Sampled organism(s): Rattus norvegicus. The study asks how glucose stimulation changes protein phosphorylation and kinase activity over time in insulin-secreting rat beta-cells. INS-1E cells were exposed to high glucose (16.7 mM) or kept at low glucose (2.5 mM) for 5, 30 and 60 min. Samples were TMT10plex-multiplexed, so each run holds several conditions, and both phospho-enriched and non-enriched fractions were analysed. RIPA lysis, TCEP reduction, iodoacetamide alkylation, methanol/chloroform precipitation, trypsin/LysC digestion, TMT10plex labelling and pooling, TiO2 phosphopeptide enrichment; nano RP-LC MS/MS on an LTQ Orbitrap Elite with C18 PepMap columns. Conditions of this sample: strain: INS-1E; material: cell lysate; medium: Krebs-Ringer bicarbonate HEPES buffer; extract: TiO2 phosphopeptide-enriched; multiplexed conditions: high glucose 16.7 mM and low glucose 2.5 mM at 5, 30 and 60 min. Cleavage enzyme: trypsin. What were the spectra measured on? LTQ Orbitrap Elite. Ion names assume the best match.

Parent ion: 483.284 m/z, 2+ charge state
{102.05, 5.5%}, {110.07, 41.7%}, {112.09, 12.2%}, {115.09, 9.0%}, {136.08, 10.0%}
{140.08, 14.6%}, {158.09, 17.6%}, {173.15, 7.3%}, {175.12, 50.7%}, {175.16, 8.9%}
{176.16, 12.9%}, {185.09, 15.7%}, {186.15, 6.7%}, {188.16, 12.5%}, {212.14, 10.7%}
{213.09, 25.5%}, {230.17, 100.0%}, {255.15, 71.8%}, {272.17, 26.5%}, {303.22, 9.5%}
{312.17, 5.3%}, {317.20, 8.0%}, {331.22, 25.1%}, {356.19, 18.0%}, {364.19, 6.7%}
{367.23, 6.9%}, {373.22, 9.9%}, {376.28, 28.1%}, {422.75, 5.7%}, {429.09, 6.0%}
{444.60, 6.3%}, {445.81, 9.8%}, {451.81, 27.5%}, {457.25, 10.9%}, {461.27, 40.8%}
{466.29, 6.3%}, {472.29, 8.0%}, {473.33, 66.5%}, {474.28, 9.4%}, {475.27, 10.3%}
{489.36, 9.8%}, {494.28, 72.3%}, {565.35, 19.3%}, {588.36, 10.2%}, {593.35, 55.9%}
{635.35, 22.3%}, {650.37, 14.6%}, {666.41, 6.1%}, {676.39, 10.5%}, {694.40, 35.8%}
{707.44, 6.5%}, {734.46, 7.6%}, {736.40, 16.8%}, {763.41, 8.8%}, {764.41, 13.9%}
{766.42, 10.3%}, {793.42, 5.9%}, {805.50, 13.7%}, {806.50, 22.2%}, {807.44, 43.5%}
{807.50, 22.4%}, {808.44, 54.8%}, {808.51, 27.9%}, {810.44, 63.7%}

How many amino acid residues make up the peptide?
Number of residues: 7.

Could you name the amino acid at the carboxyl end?
R (arginine).

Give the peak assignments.
imm. H at 110.07, imm. R-NH3 at 112.09, y1-NH3 at 158.09, y1 at 175.12, cleaved tag at 230.17, y2-NH3 at 255.15, y2 at 272.17, y3-NH3 at 312.17, b1 at 367.23, precursor-H2O^2 at 474.28, b5-H2O at 676.39, b5 at 694.40

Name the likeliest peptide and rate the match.
[+229.1629]-HGGRGPR (prob. 90%)

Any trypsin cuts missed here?
Missed sites: 1, after R4.

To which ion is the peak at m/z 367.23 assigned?
m/z: 367.23 | Ion: b1 | Description: the first residue (H), charge 1+

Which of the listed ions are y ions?
y1 and y2.

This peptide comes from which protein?
Misato mitochondrial distribution and morphology regulator 1 (Msto1, A0A8I6AIT8), residues 15 to 21.